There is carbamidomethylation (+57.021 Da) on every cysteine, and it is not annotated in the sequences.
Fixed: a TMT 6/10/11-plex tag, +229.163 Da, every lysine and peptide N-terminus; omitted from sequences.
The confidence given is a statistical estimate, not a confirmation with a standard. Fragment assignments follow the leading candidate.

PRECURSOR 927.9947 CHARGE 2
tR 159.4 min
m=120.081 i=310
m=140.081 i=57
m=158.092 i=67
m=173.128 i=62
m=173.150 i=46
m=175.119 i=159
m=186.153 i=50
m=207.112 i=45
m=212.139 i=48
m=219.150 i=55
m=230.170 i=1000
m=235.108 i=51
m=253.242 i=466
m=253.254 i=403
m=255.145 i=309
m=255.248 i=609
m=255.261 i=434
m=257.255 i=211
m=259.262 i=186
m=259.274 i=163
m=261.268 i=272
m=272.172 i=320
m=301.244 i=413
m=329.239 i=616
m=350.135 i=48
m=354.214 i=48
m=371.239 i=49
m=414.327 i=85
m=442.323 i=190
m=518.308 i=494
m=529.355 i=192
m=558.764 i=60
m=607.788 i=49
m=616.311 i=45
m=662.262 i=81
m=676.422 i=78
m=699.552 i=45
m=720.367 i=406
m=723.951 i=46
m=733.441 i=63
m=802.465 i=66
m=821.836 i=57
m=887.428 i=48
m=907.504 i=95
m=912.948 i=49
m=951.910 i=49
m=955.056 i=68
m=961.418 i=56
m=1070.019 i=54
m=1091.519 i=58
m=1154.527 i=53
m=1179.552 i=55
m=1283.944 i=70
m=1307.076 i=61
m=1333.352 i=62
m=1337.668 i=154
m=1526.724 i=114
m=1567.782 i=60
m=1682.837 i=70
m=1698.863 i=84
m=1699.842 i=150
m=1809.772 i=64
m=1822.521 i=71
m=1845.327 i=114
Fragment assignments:
* 120.081 = Imm-F
* 158.092 = y1-17
* 175.119 = y1
* 207.112 = int. SF-28
* 230.170 = tag ion
* 235.108 = int. SF
* 255.145 = y2-17
* 272.172 = y2
* 301.244 = a1
* 329.239 = b1
* 350.135 = int. SDF
* 354.214 = y3-17
* 371.239 = y3
* 414.327 = a2
* 442.323 = b2
* 518.308 = y4
* 529.355 = b3
* 616.311 = y5-17
* 676.422 = b4
* 720.367 = y6
* 733.441 = b5
* 802.465 = b6-18
* 907.504 = b7
* 1179.552 = y11
* 1337.668 = b11
Top hit: VISFGSSLDSDFVPR
Conf.: confident, 99%
PTMs: only the fixed ones | Elemental formula: C81[13C]4H132N19[15N]O26 | Cleavages seen: 11 of 14 | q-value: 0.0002 | Species: Mytilus galloprovincialis

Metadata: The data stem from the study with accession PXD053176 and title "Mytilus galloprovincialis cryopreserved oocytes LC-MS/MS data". The sample originates from Mytilus galloprovincialis. Recorded for this sample: material: oocytes; multiplexed conditions: seawater control, DMSO 1.5 M, ethylene glycol 1.5 M, each cryoprotectant with flash freezing or monitored slow freezing; fraction: 6. Digested with trypsin. Instrument = LTQ Orbitrap Elite.